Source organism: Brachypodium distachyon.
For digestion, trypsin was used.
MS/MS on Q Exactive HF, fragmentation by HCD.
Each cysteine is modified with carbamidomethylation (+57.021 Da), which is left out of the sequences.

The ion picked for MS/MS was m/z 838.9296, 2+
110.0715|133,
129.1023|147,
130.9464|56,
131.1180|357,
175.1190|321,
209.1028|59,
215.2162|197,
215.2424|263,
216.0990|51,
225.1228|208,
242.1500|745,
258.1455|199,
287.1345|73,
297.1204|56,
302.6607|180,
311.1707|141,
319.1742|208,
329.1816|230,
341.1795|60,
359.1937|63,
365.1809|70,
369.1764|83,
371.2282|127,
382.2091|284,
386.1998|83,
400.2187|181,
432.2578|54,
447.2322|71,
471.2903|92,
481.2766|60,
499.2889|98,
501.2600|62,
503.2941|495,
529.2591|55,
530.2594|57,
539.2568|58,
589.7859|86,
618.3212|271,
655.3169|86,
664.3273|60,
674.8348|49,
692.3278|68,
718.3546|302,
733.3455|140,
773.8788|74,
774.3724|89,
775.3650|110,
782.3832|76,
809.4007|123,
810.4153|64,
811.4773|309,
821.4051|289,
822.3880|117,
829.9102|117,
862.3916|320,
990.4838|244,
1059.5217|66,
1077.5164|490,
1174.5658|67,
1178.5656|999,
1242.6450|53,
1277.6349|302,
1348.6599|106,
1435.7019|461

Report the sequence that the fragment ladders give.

A precursor at m/z 838.9296 with charge 2+ means a neutral mass of 1675.845 Da.

y series, C-terminal end first, starting from the mass of water plus a proton (19.018):
y1 175.1190: +156.1012 = R
y3 319.1742: +144.0552 = perhaps G + S (order unknown)
y4 432.2578: +113.0836 = L/I
y5 503.2941: +71.0363 = A
y6 618.3212: +115.0271 = D
y7 733.3455: +115.0243 = D
y8 862.3916: +129.0461 = E
y9 990.4838: +128.0922 = K
y10 1077.5164: +87.0326 = S
y11 1178.5656: +101.0492 = T
y12 1277.6349: +99.0693 = V
y13 1348.6599: +71.0250 = A
y14 1435.7019: +87.0420 = S
Final y -> MH+: 241.15 = perhaps L/I + Q (order unknown)

b series from the N-terminal end, starting value H+ (1.007):
b2 242.1500: +241.1427 = perhaps L/I + Q (order unknown)
b3 329.1816: +87.0316 = S
b4 400.2187: +71.0371 = A
b5 499.2889: +99.0702 = V
b? 1059.5217: +560.2328 = an unassigned stretch
b? 1174.5658: +115.0441 = D

What the steps support is <241.1427>SAVTSKEDDAL<144.0552>R; they leave the rest open. Any L could be I.

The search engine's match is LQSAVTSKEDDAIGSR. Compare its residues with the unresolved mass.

Gap 241.1427 -> LQ (241.143)
Gap 144.0552 -> GS (144.053)
Calculated mass 1675.838 Da; observed 1675.845 Da.

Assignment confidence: very high, 99%
Identified fragments:
y1	175.1190
int. QS	216.0990
b2-NH3	225.1228
b2	242.1500
int. KE	258.1455
int. QSA	287.1345
b3-H2O	311.1707
y3	319.1742
b3	329.1816
int. SAVT	359.1937
b4-H2O	382.2091
b4	400.2187
y4	432.2578
a5	471.2903
b5-H2O	481.2766
b5	499.2889
y5	503.2941
y10^2	539.2568
y11^2	589.7859
y6	618.3212
y13^2	674.8348
y14^2	718.3546
y7	733.3455
y15^2	782.3832
y8	862.3916
y9	990.4838
b10	1059.5217
y10	1077.5164
b11	1174.5658
y11	1178.5656
y12	1277.6349
y13	1348.6599
y14	1435.7019